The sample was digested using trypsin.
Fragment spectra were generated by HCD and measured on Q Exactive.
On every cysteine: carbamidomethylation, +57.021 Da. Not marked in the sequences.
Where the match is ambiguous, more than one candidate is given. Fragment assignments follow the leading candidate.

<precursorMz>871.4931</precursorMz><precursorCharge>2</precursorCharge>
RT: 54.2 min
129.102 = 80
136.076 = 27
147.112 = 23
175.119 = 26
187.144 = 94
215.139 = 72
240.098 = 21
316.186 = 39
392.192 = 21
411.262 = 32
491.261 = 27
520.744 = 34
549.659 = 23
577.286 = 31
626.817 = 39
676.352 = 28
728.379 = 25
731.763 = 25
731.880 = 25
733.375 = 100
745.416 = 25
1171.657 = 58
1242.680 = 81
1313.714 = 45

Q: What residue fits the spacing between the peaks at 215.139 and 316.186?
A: The two peaks differ by 101.047; this matches threonine (T), residue mass 101.048.

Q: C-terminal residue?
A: Residue: lysine (K).

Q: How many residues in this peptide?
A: Peptide length = 15 residues.

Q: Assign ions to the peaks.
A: 147.112 y1 | 745.416 y5 | 1242.680 y10 | 1313.714 y11 | 215.139 b2 | 316.186 b3 | 129.102 y1-H2O | 411.262 b4-H2O | 187.144 a2

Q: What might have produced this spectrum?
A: TLTLAANQALQK[GG]VEK, probability 0.98